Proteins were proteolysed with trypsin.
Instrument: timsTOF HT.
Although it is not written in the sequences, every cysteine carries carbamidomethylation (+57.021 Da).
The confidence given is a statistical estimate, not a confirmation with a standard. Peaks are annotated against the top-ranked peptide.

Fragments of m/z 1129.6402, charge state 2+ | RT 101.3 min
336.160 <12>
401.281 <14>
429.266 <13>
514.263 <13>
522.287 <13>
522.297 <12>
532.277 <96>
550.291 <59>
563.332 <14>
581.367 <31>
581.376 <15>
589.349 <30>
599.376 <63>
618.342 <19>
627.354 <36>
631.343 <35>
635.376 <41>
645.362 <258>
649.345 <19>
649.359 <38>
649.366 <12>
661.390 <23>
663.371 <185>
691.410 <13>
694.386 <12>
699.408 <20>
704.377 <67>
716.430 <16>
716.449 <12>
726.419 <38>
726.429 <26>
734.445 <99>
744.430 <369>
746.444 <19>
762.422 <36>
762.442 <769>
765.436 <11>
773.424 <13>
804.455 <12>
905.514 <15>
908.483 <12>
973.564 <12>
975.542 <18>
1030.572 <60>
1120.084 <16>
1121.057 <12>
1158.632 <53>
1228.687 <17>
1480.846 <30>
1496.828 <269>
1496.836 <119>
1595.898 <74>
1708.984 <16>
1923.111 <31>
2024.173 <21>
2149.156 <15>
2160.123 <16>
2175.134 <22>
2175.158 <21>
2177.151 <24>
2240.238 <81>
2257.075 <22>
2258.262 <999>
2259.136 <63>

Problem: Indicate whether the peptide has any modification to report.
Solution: No reportable modification.

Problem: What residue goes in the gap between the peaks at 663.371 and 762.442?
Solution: The peaks are 99.071 apart, matching valine (V) with residue mass 99.068.

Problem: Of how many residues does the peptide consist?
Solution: Residues: 21.

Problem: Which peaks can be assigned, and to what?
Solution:
589.349  y5
704.377  y6 +D
973.564  y9 +GLV
1030.572  y10 +G
1158.632  y11 +Q
1496.828  y14 +PQL
1595.898  y15 +V
1708.984  y16 +L
905.514  y17(2+) +T
1923.111  y18 +L
2024.173  y19 +T
336.160  b3 +AYT
550.291  b5 +LT
663.371  b6 +L
762.442  b7 +V
1228.687  b11
627.354  y12-18(2+)
532.277  b5-18
645.362  b6-18
744.430  b7-18
522.297  a5
635.376  a6
734.445  a7
2258.262  precursor

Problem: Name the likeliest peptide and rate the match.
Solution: AYTLTLVPQLQGGLVDGMILR
ID confidence: 99%

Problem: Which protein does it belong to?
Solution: Tail fiber protein (A0A6M4B7C7, Pseudomonas phage), residues 279 to 299.

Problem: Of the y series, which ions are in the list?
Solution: y5, y6, y9, y10, y11, y14, y15, y16, y17, y18 and y19.